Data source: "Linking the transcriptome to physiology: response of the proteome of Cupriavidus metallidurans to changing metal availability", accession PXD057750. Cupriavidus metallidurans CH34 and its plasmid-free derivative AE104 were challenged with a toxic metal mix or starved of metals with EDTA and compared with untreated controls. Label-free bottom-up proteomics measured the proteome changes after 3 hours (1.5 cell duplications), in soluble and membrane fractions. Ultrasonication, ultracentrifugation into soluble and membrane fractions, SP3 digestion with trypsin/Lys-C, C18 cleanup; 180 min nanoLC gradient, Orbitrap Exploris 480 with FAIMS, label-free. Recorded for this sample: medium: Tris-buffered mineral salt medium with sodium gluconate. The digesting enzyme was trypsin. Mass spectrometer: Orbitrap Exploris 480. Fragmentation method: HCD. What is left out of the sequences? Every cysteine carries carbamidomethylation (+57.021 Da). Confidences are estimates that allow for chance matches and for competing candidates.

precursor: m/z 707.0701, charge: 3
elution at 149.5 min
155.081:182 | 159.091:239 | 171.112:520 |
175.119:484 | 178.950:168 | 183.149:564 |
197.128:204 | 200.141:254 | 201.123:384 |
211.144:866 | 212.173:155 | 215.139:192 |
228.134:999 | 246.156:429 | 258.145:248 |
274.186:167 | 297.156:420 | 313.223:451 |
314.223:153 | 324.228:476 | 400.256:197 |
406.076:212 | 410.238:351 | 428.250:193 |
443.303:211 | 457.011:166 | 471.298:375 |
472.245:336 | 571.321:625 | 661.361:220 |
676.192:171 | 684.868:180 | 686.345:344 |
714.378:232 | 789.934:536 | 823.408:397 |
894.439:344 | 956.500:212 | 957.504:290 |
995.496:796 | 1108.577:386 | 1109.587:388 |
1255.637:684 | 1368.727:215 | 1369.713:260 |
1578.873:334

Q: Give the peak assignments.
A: y1 (175.12), y2 (246.16), y4 (472.25), y5 (571.32), y6 (686.35), y7 (823.41), y8 (894.44), y9 (995.50), y10 (1108.58), y11 (1255.64), y12 (1368.73), y12++ (684.87), y14 (1578.87), y14++ (789.93), b2 (171.11), b3 (228.13), b5 (428.25), b5-H2O (410.24), a3 (200.14), a5 (400.26), int LP-CO (183.15), int VP (197.13), int LS (201.12), int LP (211.14), int IT (215.14), int GLS (258.15), int LPI (324.23), int PIIF (471.30), y10 isotope (1109.59)

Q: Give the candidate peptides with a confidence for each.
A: LGGLSLPIIFITAHDVPEAR
Confidence: high, 99%

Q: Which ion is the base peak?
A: The peak at m/z 228.134 is b3: the first 3 residues (LGG), charge 1+.

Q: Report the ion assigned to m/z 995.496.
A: The peak at m/z 995.496 is the ion y9, which here means the last 9 residues (TAHDVPEAR), charge 1+.

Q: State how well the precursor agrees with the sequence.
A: Computed m/z 707.0685, giving +2.2 ppm error.